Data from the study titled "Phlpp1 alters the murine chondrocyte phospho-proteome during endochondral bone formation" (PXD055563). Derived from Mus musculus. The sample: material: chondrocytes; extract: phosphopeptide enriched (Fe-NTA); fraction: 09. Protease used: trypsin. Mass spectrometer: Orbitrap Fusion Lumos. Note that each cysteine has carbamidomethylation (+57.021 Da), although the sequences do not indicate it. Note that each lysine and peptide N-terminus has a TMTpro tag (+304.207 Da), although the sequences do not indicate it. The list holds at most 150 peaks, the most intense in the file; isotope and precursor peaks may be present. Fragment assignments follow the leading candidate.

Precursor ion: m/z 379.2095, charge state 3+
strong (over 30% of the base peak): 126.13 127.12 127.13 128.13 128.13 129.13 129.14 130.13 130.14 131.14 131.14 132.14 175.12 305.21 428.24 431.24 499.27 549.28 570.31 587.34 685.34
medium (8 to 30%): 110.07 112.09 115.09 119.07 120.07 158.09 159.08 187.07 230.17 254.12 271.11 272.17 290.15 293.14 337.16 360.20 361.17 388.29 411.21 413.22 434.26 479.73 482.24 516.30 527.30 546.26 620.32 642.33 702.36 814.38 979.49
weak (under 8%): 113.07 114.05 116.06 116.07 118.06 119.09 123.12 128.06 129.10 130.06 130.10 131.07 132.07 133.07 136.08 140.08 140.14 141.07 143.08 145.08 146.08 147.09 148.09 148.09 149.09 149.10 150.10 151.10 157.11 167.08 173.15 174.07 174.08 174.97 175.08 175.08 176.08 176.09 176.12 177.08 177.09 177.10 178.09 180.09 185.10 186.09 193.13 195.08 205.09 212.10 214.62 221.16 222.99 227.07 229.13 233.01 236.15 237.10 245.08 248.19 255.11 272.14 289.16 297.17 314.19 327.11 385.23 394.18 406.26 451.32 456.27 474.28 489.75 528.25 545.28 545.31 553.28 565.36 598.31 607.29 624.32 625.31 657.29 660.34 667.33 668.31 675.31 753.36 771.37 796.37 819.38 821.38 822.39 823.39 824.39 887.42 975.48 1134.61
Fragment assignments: 175.12 = y1; 516.30 = y4; 587.34 = y5; 702.36 = y6; 434.26 = b1; 549.28 = b2; 620.32 = b3; 157.11 = y1-H2O; 158.09 = y1-NH3; 314.19 = y2-NH3; 428.24 = y3-NH3; 214.62 = y3-NH3++; 499.27 = y4-NH3; 570.31 = y5-NH3; 685.34 = y6-NH3; 406.26 = a1; 115.09 = internal-AA-CO; 143.08 = internal-AA; 159.08 = internal-DA-CO; 186.09 = internal-AN; 187.07 = internal-DA; 413.22 = internal-AANR; 112.09 = Imm-R-NH3; 305.21 = whole tag; 126.13 = reporter ion; 127.12 = reporter ion; 127.13 = reporter ion; 128.13 = reporter ion; 128.13 = reporter ion; 129.13 = reporter ion; 129.14 = reporter ion; 130.13 = reporter ion; 130.14 = reporter ion; 131.14 = reporter ion; 131.14 = reporter ion; 132.14 = reporter ion; 176.12 = y1 M+1
Interpretation: EDAANRR, probability 90%
Precursor mass error: +0.0 ppm
Intensity explained: 68%
Bond coverage: 4 of 6
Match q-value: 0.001
Protein match: Gelsolin (Gsn, P13020)
Observed mass: 1134.607 Da
Stretches of unproven order: A4-R6